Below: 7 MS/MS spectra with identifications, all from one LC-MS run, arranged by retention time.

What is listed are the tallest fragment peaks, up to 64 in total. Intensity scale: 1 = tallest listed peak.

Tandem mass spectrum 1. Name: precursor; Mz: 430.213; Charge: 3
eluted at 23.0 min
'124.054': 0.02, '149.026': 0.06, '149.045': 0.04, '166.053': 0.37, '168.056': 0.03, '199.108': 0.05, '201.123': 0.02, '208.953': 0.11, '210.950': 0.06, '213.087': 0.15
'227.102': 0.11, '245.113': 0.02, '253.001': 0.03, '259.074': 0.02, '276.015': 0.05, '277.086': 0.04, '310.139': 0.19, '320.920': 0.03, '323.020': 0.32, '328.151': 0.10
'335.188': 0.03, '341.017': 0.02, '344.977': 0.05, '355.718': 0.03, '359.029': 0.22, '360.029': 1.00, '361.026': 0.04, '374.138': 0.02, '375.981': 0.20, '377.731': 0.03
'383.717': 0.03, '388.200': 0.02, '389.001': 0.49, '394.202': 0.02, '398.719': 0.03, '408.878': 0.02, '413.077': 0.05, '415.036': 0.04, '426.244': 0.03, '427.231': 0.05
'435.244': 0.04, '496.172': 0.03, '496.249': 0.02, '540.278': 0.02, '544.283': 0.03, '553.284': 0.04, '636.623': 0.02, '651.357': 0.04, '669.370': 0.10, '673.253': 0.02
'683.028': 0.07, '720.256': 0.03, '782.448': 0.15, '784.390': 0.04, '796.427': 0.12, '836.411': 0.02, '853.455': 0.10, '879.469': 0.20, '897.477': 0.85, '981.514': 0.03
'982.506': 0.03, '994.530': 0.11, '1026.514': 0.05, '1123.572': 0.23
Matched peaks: 897.48 -> b8, 166.05 -> y1, 1123.57 -> b10, 879.47 -> b8-H2O, 782.45 -> b7, 994.53 -> b9, 328.15 -> y3-CH4SO, 669.37 -> b6, 199.11 -> b2, 1026.51 -> y9-CH4SO, 277.09 -> y2-H2O, 651.36 -> b6-H2O, 553.28 -> b10-H2O 2+, 335.19 -> b6 2+, 374.14 -> y3-H2O, 408.88 -> parent-CH4SO 3+
Call: TPRKADLDPEM(+15.99) (confident)

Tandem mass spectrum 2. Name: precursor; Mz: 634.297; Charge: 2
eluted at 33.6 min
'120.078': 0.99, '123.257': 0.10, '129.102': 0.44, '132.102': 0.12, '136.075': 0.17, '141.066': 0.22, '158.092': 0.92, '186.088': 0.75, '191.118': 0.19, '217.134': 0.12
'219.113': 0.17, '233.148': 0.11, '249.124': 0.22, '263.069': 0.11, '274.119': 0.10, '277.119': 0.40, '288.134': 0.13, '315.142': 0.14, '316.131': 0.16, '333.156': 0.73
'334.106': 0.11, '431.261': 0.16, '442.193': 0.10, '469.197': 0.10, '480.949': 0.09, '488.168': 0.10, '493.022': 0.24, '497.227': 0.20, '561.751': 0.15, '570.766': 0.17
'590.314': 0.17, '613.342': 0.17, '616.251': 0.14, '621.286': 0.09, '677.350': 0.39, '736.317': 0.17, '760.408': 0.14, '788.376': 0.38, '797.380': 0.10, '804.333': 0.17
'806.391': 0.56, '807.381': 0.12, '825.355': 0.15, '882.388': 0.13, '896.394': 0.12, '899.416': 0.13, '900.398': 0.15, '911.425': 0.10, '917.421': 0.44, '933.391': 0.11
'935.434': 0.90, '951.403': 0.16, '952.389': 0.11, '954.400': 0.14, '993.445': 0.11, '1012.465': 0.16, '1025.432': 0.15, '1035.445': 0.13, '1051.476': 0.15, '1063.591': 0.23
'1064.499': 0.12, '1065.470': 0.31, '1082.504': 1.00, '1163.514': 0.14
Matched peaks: 1082.50 -> y9, 158.09 -> a2, 935.43 -> y8, 186.09 -> b2, 333.16 -> b3, 806.39 -> y7, 917.42 -> y8-H2O, 277.12 -> int(FE), 677.35 -> y6, 788.38 -> y7-H2O, 1065.47 -> y9-NH3, 249.12 -> int(FE-CO), 191.12 -> int(AF-CO), 590.31 -> y5, 219.11 -> int(AF), 316.13 -> b3-NH3, 1035.45 -> b9, 1064.50 -> y9-H2O, 132.10 -> y1, 233.15 -> y2
Call: NAFEESKDNTI (confident)

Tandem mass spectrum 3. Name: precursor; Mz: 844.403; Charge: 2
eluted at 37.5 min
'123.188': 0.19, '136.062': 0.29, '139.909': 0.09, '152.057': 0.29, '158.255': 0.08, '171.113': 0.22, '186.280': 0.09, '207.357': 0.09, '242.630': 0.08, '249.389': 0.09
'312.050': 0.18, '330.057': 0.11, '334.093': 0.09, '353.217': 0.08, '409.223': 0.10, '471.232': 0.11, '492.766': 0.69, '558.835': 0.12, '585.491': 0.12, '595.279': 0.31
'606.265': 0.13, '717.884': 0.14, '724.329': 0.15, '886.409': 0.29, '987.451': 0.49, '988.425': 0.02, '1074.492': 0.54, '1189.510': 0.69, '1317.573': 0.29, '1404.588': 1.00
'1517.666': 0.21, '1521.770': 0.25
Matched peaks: 1404.59 -> y12, 1189.51 -> y10, 1074.49 -> y9, 987.45 -> y8, 595.28 -> y5, 1317.57 -> y11, 886.41 -> y7, 171.11 -> b2, 1517.67 -> y13, 471.23 -> int(QGER), 409.22 -> y3, 353.22 -> b4-H2O
Call: VALSQDSTYQGERAY (confident)

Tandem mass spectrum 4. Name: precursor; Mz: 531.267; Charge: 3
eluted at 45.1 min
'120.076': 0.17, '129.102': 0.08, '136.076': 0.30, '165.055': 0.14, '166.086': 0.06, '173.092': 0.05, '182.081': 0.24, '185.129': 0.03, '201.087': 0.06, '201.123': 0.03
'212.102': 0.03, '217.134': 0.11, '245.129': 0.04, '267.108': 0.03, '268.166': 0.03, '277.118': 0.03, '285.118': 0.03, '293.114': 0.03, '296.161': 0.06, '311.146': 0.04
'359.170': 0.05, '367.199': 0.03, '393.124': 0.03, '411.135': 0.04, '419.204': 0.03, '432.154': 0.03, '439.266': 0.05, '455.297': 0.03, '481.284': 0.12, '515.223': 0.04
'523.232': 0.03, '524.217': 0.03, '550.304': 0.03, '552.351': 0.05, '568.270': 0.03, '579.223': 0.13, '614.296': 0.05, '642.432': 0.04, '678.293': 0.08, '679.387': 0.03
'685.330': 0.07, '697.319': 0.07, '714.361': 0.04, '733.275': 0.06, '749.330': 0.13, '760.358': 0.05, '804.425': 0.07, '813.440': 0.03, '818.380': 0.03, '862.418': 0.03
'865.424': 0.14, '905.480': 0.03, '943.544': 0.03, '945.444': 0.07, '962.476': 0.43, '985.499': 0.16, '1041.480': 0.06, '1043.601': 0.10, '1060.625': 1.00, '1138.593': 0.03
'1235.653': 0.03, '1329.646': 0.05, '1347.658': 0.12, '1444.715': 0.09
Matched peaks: 136.08 -> immonium Y, 182.08 -> y1, 985.50 -> y8, 1347.66 -> y11, 217.13 -> a2, 1444.72 -> y12, 760.36 -> y6, 359.17 -> int(PFN), 1329.65 -> y11-H2O, 245.13 -> b2, 455.30 -> int(PKTK)
Call: FPFNTPKTKEGYY (probable)
Probable co-eluting peptide: EAIAVFM(+15.99)EH, 2+, precursor 531.75. Ions: 201.09 -> b2, 285.12 -> y2, 432.15 -> y3, 579.22 -> y4, 678.29 -> y5, 749.33 -> y6, 862.42 -> y7

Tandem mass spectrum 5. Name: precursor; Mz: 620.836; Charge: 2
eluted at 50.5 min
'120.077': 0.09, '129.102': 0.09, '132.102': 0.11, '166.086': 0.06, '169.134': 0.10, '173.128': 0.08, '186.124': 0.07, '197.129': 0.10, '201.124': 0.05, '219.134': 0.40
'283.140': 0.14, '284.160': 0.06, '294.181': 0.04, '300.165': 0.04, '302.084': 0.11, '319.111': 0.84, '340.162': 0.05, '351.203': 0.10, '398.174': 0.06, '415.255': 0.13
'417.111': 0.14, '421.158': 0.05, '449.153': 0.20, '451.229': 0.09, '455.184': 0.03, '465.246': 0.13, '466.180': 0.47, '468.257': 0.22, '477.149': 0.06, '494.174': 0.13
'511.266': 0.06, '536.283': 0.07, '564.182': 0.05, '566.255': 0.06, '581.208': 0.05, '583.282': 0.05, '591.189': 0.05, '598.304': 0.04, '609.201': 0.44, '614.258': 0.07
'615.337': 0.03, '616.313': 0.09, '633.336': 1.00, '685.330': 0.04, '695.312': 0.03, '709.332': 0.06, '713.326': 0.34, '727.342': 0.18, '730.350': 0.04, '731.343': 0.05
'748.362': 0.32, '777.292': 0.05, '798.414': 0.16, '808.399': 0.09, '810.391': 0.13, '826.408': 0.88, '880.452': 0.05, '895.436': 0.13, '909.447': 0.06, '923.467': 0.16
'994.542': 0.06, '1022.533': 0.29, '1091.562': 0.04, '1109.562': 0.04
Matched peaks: 826.41 -> b7, 219.13 -> y2, 713.33 -> int(PYHSEV), 1022.53 -> b9, 727.34 -> b6, 923.47 -> b8, 798.41 -> a7, 415.26 -> y4, 132.10 -> y1, 808.40 -> b7-H2O, 614.26 -> int(PYHSE), 284.16 -> int(PVS), 511.27 -> b4, 994.54 -> a9, 709.33 -> b6-H2O, 201.12 -> y2-H2O, 598.30 -> b5, 1109.56 -> b10, 1091.56 -> b10-H2O
Call: IPYHSEVPVSL (confident)

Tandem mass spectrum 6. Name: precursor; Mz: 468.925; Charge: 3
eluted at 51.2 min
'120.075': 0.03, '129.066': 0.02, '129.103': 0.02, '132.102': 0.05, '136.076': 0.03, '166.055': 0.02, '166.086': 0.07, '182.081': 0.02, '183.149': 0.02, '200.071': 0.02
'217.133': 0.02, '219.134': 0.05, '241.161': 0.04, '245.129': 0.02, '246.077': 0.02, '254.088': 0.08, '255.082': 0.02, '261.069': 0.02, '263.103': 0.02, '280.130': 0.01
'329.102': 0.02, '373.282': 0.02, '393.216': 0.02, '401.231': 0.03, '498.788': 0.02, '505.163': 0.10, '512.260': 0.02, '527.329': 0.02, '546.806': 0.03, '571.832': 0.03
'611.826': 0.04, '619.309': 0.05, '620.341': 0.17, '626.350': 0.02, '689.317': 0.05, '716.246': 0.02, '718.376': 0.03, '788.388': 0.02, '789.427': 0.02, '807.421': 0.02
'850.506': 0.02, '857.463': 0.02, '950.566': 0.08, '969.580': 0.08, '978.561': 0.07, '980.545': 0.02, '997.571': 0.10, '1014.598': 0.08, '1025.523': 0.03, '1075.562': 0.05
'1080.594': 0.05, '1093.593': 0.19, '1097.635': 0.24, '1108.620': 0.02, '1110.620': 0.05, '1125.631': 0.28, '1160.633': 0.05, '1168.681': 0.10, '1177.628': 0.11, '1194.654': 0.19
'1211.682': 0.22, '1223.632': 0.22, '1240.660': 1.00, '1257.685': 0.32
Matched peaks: 1240.66 -> y10-NH3, 1257.69 -> y10, 1125.63 -> b9, 1097.64 -> a9, 620.34 -> b10 2+, 997.57 -> b8, 969.58 -> a8, 166.09 -> y1, 1160.63 -> y9, 611.83 -> b10-NH3 2+, 401.23 -> b6 2+, 217.13 -> a2, 245.13 -> b2, 263.10 -> y2-NH3, 857.46 -> y7, 980.55 -> b8-NH3, 280.13 -> y2
Call: FPFRPRPVQNF (confident)

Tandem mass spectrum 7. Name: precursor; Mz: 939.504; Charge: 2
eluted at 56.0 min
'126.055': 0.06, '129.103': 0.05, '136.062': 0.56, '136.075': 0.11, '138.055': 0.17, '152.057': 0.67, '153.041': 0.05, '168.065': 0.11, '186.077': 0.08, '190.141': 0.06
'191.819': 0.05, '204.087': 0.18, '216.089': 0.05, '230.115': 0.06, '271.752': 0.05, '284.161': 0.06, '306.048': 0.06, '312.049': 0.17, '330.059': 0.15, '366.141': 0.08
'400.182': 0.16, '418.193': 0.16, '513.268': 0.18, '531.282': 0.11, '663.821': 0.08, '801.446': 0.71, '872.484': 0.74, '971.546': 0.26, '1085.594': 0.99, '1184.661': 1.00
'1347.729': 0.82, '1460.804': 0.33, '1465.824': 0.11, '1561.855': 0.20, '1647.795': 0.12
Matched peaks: 1184.66 -> y11, 1085.59 -> y10, 1347.73 -> y12, 872.48 -> y8, 801.45 -> y7, 1460.80 -> y13, 971.55 -> y9, 1561.86 -> y14, 513.27 -> b5-H2O, 418.19 -> b4, 400.18 -> b4-H2O, 136.08 -> immonium Y, 531.28 -> b5, 230.12 -> int(TQ)
Call: STQTLYVNVAPRDTTVL (confident)

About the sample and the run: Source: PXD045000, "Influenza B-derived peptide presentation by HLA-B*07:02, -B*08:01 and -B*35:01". Species: Homo sapiens. The sample: strain: C1R.B*35:01; material: B-lymphoblastoid cells; genotype: transfected with HLA-B*35:01; treatment: uninfected; extract: HLA class I peptides immunopurified with W6/32 antibody; fraction: pool 2. Enzyme: none (no digestion step). The mass spectrometer used for acquisition was Q Exactive.